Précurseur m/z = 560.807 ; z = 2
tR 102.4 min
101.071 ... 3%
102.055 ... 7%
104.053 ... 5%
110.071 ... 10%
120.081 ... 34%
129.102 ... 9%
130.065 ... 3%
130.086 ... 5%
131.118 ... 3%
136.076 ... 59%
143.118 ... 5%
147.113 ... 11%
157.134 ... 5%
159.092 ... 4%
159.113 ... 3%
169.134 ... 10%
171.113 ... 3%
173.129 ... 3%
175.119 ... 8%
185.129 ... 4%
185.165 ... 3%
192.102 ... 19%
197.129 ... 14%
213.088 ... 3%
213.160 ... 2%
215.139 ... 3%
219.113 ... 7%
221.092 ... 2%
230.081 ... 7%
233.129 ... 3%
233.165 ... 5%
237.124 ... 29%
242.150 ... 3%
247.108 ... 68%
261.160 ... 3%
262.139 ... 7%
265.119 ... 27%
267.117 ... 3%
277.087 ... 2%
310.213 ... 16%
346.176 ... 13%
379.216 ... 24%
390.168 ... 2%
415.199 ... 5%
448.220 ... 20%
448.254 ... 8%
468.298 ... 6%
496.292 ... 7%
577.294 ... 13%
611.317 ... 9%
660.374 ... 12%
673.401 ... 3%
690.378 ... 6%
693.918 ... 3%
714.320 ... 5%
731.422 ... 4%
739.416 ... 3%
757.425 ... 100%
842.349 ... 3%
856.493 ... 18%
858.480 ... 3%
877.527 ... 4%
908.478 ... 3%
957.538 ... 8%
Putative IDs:
#1 YTVPVLWDK (confident)
PTMs: none
Explained intensity: 69%
Bond coverage: 7 of 8
Neutral mass: 1119.599 Da
Residues the ladder does not order: V5-L6
Annotated peaks:
mz,ion
129.102,y1-H2O+
130.086,y1-NH3+
136.076,imm. Y
147.113,y1+
159.092,imm. W
169.134,int(VP-CO)
185.165,int(VL-CO)
197.129,int(VP)
213.160,int(VL)
237.124,a2+
247.108,b2-H2O+
262.139,y2+
265.119,b2+
310.213,int(PVL)
346.176,b3-H2O+
379.216,y6++
415.199,int(LWD)
448.220,y3+
496.292,int(PVLW)
611.317,int(PVLWD)
660.374,y5+
739.416,y6-H2O+
757.425,y6+
856.493,y7+
957.538,y8+

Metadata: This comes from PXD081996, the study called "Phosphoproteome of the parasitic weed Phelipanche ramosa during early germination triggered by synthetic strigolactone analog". Phenol protein extraction with phosphatase inhibitors, SP3 trypsin digestion, TiO2 phosphopeptide enrichment; nanoLC (PepMap Neo C18, 120 min gradient) on Orbitrap Exploris 240, data-dependent HCD, label-free. The sample: organism: Phelipanche ramosa; material: seeds. Digestion enzyme: trypsin. Which instrument and fragmentation? Orbitrap Exploris 240 and HCD.